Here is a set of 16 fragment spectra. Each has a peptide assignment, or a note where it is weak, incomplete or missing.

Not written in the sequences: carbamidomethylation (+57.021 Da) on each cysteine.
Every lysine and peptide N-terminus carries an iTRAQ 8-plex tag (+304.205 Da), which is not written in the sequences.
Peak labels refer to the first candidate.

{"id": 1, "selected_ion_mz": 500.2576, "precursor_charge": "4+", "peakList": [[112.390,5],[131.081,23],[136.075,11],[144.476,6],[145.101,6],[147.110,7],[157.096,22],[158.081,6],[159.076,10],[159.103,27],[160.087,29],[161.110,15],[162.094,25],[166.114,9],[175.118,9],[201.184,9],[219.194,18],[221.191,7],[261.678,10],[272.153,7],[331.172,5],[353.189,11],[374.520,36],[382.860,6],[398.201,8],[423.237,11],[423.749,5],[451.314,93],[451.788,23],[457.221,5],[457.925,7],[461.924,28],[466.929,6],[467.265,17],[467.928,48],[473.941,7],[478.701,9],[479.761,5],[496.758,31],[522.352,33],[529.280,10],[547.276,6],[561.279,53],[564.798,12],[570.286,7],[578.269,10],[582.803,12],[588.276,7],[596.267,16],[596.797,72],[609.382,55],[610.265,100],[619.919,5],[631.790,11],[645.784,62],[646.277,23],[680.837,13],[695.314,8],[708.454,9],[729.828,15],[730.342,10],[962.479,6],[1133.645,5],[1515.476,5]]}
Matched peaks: 451.314 (y1), 522.352 (y2), 261.678 (y2^2+), 609.382 (y3), 708.454 (y4), 610.265 (b7^2+), 645.784 (b8^2+), 695.314 (b9^2+), 423.237 (b5-H3PO4^2+), 496.758 (b6-H3PO4^2+), 561.279 (b7-H3PO4^2+), 596.797 (b8-H3PO4^2+), 729.828 (b10-H2O^2+), 131.081 (int. SA-CO), 159.076 (int. SA), 646.277 (b8^2+ isotope)
Rank 1: VRSES[+79.9663]M[+15.9949]EAVSAK (70%); or VRS[+79.9663]ESM[+15.9949]EAVSAK (30%)
The site of the modification is ambiguous.

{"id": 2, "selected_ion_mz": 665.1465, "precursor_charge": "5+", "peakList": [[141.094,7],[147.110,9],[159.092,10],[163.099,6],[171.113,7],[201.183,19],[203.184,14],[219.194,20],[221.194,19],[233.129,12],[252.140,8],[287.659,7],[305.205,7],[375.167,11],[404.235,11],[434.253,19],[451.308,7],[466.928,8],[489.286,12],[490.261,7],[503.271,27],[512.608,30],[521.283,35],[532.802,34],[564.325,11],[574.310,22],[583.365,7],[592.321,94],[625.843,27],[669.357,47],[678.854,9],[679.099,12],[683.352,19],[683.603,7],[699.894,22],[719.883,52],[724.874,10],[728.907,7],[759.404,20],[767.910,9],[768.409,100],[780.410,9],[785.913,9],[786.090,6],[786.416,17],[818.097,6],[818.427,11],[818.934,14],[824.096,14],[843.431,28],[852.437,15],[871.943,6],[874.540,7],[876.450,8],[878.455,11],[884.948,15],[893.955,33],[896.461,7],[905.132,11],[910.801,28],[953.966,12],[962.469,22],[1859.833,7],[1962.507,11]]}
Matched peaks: 489.286 (y6^2+), 532.802 (y7^2+), 625.843 (y8^2+), 669.357 (y9^2+), 719.883 (y10^2+), 768.409 (y11^2+), 512.608 (y11^3+), 818.934 (y12^2+), 876.450 (y13^2+), 962.469 (y15^2+), 824.096 (y17^3+), 878.455 (y18^3+), 910.801 (y19^3+), 434.253 (b1), 521.283 (b2), 592.321 (b3), 852.437 (b5), 699.894 (b7^2+), 785.913 (b9^2+), 843.431 (b10^2+), 893.955 (b11^2+), 759.404 (y11-H2O^2+), 503.271 (b2-H2O), 574.310 (b3-H2O), 884.948 (b11-H2O^2+), 564.325 (a3), 375.167 (int. PYN), 159.092 (imm W)
Rank 1: ESAPYNKGDDTPTSWSGEKSPR (99%)
Modifications: only the fixed ones
Molecular formula: C123[13C]21H225N38[15N]3O48
Matched intensity: 68%
Backbone bonds with an ion: 14 of 21

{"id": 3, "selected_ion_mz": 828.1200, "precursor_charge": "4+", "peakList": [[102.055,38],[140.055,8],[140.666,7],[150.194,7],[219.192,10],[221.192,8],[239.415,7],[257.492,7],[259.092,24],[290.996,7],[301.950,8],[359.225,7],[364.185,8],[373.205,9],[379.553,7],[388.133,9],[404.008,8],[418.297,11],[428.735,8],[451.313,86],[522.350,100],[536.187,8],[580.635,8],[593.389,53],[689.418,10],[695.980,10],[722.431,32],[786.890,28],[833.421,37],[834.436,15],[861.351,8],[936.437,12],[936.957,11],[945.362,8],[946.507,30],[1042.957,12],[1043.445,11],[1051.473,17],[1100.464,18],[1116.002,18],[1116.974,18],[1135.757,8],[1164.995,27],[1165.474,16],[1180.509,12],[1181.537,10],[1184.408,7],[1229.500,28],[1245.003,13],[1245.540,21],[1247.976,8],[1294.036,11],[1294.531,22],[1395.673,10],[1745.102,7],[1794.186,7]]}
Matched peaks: no assignments
Rank 1: unknown

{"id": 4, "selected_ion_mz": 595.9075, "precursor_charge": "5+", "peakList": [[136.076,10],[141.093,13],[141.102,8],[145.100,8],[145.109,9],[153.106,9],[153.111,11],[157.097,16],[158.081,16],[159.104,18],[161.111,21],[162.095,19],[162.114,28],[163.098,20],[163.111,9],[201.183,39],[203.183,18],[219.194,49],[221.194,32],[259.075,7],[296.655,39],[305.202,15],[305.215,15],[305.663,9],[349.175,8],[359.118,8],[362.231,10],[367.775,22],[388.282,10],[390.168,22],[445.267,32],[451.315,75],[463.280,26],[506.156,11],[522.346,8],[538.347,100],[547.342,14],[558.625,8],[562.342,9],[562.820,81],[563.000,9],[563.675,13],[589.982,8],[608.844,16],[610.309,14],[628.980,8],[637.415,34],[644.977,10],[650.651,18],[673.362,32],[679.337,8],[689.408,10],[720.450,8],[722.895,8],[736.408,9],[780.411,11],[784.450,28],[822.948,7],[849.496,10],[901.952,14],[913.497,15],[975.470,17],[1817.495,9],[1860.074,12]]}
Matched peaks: 451.315 (y1), 538.347 (y2), 637.415 (y3), 784.450 (y4), 362.231 (b1), 463.280 (b2), 610.309 (b3), 608.844 (b6^2+), 673.362 (b7^2+), 722.895 (b8^2+), 780.411 (b9^2+), 901.952 (b11^2+), 975.470 (b12^2+), 720.450 (y4-CH4SO), 445.267 (b2-H2O), 679.337 (b4-H2O), 359.118 (int. DDQ), 506.156 (int. DDQM[+15.9949]), 736.408 (int. SSKE), 305.215 (intact tag)
Rank 1: GTM[+15.9949]SSKEVDDQM[+15.9949]LQM[+15.9949]VSK via the M+1 peak (50%); or GTM[+15.9949]SSKEVDDQM[+15.9949]LQ[+0.9840]M[+15.9949]VSK (50%)
Either deamidation, or the instrument picked a heavier isotope.

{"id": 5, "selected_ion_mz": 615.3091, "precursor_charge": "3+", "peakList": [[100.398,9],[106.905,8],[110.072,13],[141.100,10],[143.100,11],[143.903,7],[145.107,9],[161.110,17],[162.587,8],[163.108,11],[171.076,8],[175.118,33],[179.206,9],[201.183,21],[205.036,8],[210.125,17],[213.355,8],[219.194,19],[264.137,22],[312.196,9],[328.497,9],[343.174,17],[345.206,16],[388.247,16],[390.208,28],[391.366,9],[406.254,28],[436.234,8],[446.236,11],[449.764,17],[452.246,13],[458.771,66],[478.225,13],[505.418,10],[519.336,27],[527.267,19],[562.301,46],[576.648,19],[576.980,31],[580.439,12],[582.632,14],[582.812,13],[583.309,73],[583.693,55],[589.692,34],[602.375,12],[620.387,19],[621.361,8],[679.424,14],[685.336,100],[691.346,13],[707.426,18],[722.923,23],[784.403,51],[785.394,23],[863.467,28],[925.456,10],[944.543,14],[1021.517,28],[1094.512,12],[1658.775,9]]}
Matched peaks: 175.118 (y1), 390.208 (y3), 527.267 (y4), 264.137 (y4^2+), 685.336 (y6), 343.174 (y6^2+), 784.403 (y7), 406.254 (b1), 620.387 (b3), 707.426 (b4), 602.375 (b3-H2O), 863.467 (b6-H3PO4), 679.424 (a4), 110.072 (imm H), 785.394 (y7 isotope)
Rank 1: TLTSS[+79.9663]SVVGTHSQR (45%); or TLTSSS[+79.9663]VVGTHSQR (40%); or TLTS[+79.9663]SSVVGTHSQR (10%)
The site of the modification is ambiguous.

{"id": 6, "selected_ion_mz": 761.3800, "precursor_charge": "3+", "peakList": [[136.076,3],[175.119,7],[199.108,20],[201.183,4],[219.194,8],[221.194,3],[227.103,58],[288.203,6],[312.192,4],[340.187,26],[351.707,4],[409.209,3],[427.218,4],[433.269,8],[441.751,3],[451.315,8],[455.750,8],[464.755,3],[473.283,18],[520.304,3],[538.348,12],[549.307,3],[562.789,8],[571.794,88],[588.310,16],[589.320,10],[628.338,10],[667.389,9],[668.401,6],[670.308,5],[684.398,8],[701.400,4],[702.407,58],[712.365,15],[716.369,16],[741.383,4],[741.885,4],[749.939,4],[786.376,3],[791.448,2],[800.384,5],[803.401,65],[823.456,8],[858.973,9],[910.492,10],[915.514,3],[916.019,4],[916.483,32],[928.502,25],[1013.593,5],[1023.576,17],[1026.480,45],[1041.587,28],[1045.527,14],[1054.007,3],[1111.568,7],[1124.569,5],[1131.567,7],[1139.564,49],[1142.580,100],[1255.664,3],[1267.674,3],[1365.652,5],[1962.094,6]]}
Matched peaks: 175.119 (y1), 288.203 (y2), 473.283 (y4), 588.310 (y5), 716.369 (y6), 803.401 (y7), 916.483 (y8), 1045.527 (y9), 1142.580 (y10), 571.794 (y10^2+), 1255.664 (y11), 628.338 (y11^2+), 741.383 (y13^2+), 433.269 (b1), 520.304 (b2), 800.384 (b4), 1026.480 (b6), 1139.564 (b7), 1365.652 (b9), 786.376 (y7-NH3), 1124.569 (y10-H2O), 562.789 (y10-H2O^2+), 589.320 (b3-H3PO4), 702.407 (b4-H3PO4), 928.502 (b6-H3PO4), 1041.587 (b7-H3PO4), 1267.674 (b9-H3PO4), 1111.568 (a7), 199.108 (int. PE-CO), 227.103 (int. PE), 340.187 (int. LPE), 427.218 (int. PELS), 670.308 (int. PELSQD), 741.885 (y13^2+ isotope)
Rank 1: QSS[+79.9663]LPELPELSQDGQIR via the M+1 peak (90%); or QS[+79.9663]SLPELPELSQDGQIR via the M+1 peak (5%)
The site of the modification is ambiguous.
Modifications: phosphorylation on S3
Molecular formula: C87[13C]7H158N26[15N]O36P
Matched intensity: 81%
Backbone bonds with an ion: 13 of 16

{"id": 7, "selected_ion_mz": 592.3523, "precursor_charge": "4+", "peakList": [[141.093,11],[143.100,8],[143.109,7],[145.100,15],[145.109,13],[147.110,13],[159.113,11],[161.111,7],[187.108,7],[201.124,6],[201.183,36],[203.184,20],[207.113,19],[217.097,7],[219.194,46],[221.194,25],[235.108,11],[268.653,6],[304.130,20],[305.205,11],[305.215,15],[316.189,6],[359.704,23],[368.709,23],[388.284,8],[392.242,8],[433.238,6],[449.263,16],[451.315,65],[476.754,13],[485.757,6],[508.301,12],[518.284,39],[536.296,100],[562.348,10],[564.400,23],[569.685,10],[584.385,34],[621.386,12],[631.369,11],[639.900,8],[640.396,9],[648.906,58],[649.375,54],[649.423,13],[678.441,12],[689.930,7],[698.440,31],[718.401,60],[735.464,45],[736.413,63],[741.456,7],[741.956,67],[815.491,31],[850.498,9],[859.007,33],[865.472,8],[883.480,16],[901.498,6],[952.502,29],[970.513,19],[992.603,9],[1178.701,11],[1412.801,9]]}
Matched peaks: 451.315 (y1), 564.400 (y2), 678.441 (y3), 735.464 (y4), 584.385 (y5^2+), 648.906 (y6^2+), 698.440 (y7^2+), 741.956 (y8^2+), 815.491 (y9^2+), 859.007 (y10^2+), 392.242 (b1), 449.263 (b2), 536.296 (b3), 649.375 (b4), 736.413 (b5), 883.480 (b6), 970.513 (b7), 901.498 (b12^2+), 639.900 (y6-H2O^2+), 640.396 (y6-NH3^2+), 689.930 (y7-NH3^2+), 850.498 (y10-NH3^2+), 518.284 (b3-H2O), 631.369 (b4-H2O), 718.401 (b5-H2O), 865.472 (b6-H2O), 952.502 (b7-H2O), 508.301 (a3), 621.386 (a4), 159.113 (int. SV-CO), 187.108 (int. SV), 201.124 (int. SI), 207.113 (int. SF-CO), 217.097 (int. SF-H2O), 235.108 (int. SF), 562.348 (int. EK), 305.215 (intact tag)
Rank 1: SGSISFSVEKGNLK via the M+1 peak (99%)
Modifications: only the fixed ones
Molecular formula: C84[13C]21H177N26[15N]3O31
Matched intensity: 72%
Backbone bonds with an ion: 13 of 13

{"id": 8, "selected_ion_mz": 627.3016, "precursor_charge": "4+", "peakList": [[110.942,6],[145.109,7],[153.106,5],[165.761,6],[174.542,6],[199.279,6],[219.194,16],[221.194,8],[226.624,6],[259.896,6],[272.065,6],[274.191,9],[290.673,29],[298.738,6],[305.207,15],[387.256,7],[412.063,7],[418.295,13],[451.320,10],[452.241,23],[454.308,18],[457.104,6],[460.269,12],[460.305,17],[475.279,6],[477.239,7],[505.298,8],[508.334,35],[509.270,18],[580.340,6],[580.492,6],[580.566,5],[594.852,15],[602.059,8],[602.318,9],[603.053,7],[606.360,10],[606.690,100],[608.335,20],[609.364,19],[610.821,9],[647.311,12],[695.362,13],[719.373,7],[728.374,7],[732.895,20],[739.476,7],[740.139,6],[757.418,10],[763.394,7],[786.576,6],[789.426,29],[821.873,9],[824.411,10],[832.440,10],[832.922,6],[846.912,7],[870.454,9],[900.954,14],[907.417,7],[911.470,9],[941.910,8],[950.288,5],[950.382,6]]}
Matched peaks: 451.320 (y1), 508.334 (y2), 647.311 (y9^2+), 452.241 (b1), 509.270 (b2), 608.335 (b3), 695.362 (b4), 824.411 (b5), 728.374 (y11-H3PO4^2+), 900.954 (y14-H3PO4^2+), 821.873 (b12-H3PO4^2+), 907.417 (b14-H3PO4^2+), 580.340 (a3), 305.207 (intact tag)
Rank 1: M[+15.9949]GVSEEM[+15.9949]LGRS[+79.9663]FNGSGK (55%); or M[+15.9949]GVSEEM[+15.9949]LGRSFNGS[+79.9663]GK (45%)
The site of the modification is ambiguous.

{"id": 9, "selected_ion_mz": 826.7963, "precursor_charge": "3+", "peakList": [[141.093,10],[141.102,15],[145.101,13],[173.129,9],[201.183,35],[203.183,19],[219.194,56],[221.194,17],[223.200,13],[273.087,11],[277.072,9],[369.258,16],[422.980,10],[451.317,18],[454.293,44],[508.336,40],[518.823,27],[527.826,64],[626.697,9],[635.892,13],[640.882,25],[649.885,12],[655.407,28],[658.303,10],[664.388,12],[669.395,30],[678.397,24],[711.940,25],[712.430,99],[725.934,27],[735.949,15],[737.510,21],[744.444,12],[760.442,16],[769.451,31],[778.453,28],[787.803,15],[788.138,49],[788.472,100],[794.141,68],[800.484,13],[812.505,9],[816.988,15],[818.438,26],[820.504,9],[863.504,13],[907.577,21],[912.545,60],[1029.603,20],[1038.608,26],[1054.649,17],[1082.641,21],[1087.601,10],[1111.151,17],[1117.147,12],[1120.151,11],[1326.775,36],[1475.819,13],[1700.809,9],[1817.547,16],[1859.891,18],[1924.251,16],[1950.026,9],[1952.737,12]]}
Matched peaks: 451.317 (y1), 508.336 (y2), 655.407 (y3), 712.430 (y4), 912.545 (y6), 1082.641 (y8), 1326.775 (y10), 737.510 (b1), 369.258 (b1^2+), 907.577 (b3-H3PO4), 454.293 (b3-H3PO4^2+), 1054.649 (b4-H3PO4), 527.826 (b4-H3PO4^2+), 649.885 (b6-H3PO4^2+), 678.397 (b7-H3PO4^2+), 778.453 (b9-H3PO4^2+), 818.438 (b9-H2O^2+), 863.504 (b11-H3PO4^2+), 794.141 (precursor-H3PO4^3+)
Rank 1: KST[+79.9663]FPFGISLGFGK (75%); or KS[+79.9663]TFPFGISLGFGK (20%)
The site of the modification is ambiguous.

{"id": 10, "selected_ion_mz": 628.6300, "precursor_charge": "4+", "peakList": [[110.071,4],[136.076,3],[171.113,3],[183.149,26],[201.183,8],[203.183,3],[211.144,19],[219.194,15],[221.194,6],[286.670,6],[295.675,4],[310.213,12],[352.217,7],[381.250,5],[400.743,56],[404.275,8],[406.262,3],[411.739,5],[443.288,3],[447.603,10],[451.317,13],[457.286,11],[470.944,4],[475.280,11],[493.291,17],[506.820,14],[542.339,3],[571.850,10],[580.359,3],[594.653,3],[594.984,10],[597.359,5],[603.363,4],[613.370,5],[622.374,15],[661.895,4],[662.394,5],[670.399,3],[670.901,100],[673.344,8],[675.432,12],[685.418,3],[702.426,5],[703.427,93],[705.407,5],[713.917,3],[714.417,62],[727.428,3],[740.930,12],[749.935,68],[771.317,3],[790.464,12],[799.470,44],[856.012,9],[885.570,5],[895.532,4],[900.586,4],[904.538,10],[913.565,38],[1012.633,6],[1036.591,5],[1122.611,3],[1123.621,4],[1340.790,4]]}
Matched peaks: 451.317 (y1), 900.586 (y5), 571.850 (y8^2+), 622.374 (y9^2+), 1340.790 (y10), 670.901 (y10^2+), 447.603 (y10^3+), 714.417 (y11^2+), 749.935 (y12^2+), 799.470 (y13^2+), 856.012 (y14^2+), 904.538 (y15^2+), 603.363 (y15^3+), 406.262 (b1), 493.291 (b2), 703.427 (b4), 913.565 (b6), 1012.633 (b7), 613.370 (y9-H2O^2+), 661.895 (y10-H2O^2+), 705.407 (y11-H2O^2+), 740.930 (y12-H2O^2+), 790.464 (y13-H2O^2+), 475.280 (b2-H2O), 685.418 (b4-H2O), 675.432 (a4), 885.570 (a6), 171.113 (int. VA), 183.149 (int. PL-CO), 211.144 (int. PL), 310.213 (int. PIV), 381.250 (int. PIVA), 662.394 (y10-H2O^2+ isotope)
Rank 1: TSPLPIVASPTGANPRPVK via the M+1 peak (99%)
Modifications: only the fixed ones
Molecular formula: C99[13C]14H192N30[15N]2O31
Matched intensity: 74%
Backbone bonds with an ion: 12 of 18

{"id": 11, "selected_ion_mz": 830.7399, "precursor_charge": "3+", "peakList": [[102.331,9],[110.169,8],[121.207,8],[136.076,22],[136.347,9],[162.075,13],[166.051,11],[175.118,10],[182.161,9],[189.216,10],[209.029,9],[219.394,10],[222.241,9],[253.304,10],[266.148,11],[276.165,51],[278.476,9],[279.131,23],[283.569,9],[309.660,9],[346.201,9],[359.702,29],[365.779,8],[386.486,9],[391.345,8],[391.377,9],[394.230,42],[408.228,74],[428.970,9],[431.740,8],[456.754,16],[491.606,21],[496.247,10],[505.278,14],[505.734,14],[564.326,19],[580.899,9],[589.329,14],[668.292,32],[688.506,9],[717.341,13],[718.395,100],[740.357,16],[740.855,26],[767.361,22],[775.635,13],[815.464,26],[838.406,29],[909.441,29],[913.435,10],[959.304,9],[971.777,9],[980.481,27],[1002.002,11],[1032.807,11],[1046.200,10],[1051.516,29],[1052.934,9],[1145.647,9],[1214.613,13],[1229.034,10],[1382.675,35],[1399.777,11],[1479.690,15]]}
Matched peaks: no assignments
Rank 1: unassigned

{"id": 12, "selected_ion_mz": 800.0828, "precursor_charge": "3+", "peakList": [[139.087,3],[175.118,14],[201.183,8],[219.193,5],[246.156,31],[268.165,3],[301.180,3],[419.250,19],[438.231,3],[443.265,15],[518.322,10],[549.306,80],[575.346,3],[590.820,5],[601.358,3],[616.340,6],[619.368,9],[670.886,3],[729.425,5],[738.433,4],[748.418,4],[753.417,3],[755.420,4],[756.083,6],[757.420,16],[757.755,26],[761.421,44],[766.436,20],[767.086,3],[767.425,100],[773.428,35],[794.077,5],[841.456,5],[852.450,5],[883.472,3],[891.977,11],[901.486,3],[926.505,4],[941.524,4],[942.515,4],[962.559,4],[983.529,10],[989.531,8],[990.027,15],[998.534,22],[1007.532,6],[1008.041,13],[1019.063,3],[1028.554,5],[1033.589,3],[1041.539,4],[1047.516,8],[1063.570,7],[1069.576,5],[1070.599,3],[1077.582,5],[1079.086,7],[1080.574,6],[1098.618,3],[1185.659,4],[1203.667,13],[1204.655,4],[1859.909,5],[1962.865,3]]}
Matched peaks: 175.118 (y1), 246.156 (y2), 616.340 (y5), 729.425 (y6), 443.265 (y7^2+), 549.306 (y9^2+), 419.250 (b1), 518.322 (b2), 619.368 (b3), 766.436 (b4), 962.559 (b6), 1033.589 (b7), 983.529 (y8-NH3), 1080.574 (y9-NH3), 590.820 (y10-H3PO4^2+), 841.456 (y15-H3PO4^2+), 601.358 (b3-H2O), 1203.667 (b9-H3PO4), 1063.570 (b17-H3PO4^2+), 738.433 (a4), 767.425 (precursor-H3PO4^3+), 794.077 (precursor-H2O^3+), 268.165 (int. PVA), 1204.655 (b9-H3PO4 isotope)
Rank 1: NVTFPVAST[+79.9663]PDRIIQEAR (95%)
Modifications: phosphorylation on T9
Molecular formula: C95[13C]7H169N29[15N]O34P
Matched intensity: 54%
Backbone bonds with an ion: 12 of 17

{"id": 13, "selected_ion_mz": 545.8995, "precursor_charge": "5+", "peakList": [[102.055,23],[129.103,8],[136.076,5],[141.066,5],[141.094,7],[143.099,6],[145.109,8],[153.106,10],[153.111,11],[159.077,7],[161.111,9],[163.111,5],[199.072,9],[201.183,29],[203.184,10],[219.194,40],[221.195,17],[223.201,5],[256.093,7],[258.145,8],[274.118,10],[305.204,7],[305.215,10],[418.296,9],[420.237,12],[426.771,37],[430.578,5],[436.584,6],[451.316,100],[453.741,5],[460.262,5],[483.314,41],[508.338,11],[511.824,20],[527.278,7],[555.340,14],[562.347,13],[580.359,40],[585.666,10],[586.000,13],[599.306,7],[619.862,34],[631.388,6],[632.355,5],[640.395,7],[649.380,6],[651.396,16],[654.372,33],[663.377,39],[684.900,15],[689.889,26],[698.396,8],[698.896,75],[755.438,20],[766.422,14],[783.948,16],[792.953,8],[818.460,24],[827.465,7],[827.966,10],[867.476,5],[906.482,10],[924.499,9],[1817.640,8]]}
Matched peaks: 451.316 (y1), 580.359 (y2), 651.396 (y3), 766.422 (y4), 867.476 (y5), 924.499 (y6), 420.237 (b1), 426.771 (b2^2+), 483.314 (b3^2+), 511.824 (b4^2+), 555.340 (b5^2+), 619.862 (b6^2+), 663.377 (b7^2+), 698.896 (b8^2+), 755.438 (b9^2+), 783.948 (b10^2+), 827.465 (b11^2+), 562.347 (y2-H2O), 906.482 (y6-H2O), 453.741 (y6-H2O^2+), 527.278 (y7-H2O^2+), 599.306 (y9-H2O^2+), 654.372 (b7-H2O^2+), 689.889 (b8-H2O^2+), 818.460 (b11-H2O^2+), 141.066 (int. SA-H2O), 159.077 (int. SA), 258.145 (int. IGS), 102.055 (imm E), 305.215 (intact tag), 827.966 (b11^2+ isotope)
Rank 1: DKIGSESALGSFGTDAEK via the M+1 peak (99%)
Modifications: only the fixed ones
Molecular formula: C97[13C]21H194N29[15N]3O40
Matched intensity: 68%
Backbone bonds with an ion: 17 of 17

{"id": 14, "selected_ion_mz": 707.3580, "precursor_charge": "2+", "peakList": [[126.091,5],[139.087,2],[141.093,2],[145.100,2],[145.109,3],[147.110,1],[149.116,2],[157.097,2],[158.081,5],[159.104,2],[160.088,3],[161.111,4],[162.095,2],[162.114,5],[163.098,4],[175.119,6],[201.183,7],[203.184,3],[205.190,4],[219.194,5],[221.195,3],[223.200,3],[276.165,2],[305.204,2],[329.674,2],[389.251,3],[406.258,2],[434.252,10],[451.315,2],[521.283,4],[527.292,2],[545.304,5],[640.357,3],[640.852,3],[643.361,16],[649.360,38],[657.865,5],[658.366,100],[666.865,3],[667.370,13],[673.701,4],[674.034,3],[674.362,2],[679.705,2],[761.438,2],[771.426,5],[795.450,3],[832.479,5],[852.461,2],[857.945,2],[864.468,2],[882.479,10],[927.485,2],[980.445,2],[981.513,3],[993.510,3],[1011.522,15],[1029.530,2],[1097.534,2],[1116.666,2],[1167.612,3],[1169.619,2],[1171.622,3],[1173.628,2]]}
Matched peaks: 175.119 (y1), 276.165 (y2), 389.251 (y3), 980.445 (y8), 434.252 (b1), 521.283 (b2), 771.426 (b4), 545.304 (y5-H3PO4), 795.450 (y7-H3PO4), 882.479 (y8-H3PO4), 927.485 (b6-H3PO4), 406.258 (a1)
Rank 1: ESHISS[+79.9663]ITR (65%); or ESHIS[+79.9663]SITR (35%)
The site of the modification is ambiguous.

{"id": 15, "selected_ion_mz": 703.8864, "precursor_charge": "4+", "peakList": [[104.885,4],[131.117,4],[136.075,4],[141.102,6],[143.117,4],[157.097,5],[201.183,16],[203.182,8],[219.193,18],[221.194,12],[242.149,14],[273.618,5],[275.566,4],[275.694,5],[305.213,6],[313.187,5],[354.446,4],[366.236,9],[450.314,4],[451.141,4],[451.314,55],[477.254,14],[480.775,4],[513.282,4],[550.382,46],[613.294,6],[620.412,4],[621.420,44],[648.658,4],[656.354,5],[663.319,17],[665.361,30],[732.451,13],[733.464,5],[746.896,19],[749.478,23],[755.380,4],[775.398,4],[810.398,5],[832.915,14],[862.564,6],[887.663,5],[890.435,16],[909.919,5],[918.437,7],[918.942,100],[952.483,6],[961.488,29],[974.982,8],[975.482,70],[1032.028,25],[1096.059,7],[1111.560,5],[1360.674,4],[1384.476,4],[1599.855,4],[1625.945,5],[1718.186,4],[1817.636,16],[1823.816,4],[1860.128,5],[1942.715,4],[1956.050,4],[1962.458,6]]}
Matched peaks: 451.314 (y1), 550.382 (y2), 275.694 (y2^2+), 621.420 (y3), 749.478 (y4), 862.564 (y5), 477.254 (b2), 663.319 (b4), 810.398 (b5), 665.361 (b7^2+), 746.896 (b8^2+), 775.398 (b9^2+), 832.915 (b10^2+), 890.435 (b11^2+), 918.942 (b12^2+), 975.482 (b13^2+), 1032.028 (b14^2+), 1096.059 (b15^2+), 732.451 (y4-NH3), 656.354 (b7-H2O^2+), 242.149 (int. LQ), 313.187 (int. LQA), 451.141 (int. YGDD), 136.075 (imm Y), 305.213 (intact tag), 733.464 (y4-NH3 isotope)
Rank 1: GDADFSKYGDDGILQAVK via the M+1 peak (99%)
Modifications: only the fixed ones
Molecular formula: C104[13C]21H199N30[15N]3O39
Matched intensity: 69%
Backbone bonds with an ion: 14 of 17

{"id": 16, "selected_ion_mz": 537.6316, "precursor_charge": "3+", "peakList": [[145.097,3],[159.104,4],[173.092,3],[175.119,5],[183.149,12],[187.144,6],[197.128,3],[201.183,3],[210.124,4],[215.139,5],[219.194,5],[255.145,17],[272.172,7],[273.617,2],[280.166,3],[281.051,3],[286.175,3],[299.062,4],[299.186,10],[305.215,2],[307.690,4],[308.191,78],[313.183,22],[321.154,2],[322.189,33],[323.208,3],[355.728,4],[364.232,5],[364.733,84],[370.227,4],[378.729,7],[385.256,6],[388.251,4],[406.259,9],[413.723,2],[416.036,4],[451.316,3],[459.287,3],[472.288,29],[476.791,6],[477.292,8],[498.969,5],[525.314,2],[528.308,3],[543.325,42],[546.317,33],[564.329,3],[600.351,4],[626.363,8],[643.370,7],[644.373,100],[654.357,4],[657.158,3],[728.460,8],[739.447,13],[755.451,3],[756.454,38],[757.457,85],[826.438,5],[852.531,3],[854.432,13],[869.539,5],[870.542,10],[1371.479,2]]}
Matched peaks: 175.119 (y1), 272.172 (y2), 385.256 (y3), 472.288 (y4), 543.325 (y5), 644.373 (y6), 757.457 (y7), 870.542 (y8), 323.208 (y9^3+), 406.259 (b1), 477.292 (b2), 854.432 (b5), 255.145 (y2-NH3), 525.314 (y5-H2O), 626.363 (y6-H2O), 739.447 (y7-H2O), 370.227 (y7-H2O^2+), 852.531 (y8-H2O), 459.287 (b2-H2O), 546.317 (b3-H3PO4), 643.370 (b4-H3PO4), 756.454 (b5-H3PO4), 869.539 (b6-H3PO4), 826.438 (a5), 145.097 (int. TA-CO), 173.092 (int. TA), 187.144 (int. LT-CO), 197.128 (int. LT-H2O), 215.139 (int. LT), 286.175 (int. LTA), 305.215 (intact tag)
Rank 1: TAS[+79.9663]PILTASLPR (99%)
Modifications: phosphorylation on S3
Molecular formula: C61[13C]7H120N18[15N]O23P
Matched intensity: 58%
Backbone bonds with an ion: 11 of 11

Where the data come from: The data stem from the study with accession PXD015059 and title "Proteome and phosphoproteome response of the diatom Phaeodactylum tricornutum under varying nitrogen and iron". Sample: Phaeodactylum tricornutum. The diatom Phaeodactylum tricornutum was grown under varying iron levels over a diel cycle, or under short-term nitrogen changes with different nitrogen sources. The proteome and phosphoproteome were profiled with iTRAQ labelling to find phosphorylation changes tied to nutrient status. Analysis was carried out on LTQ Orbitrap Velos.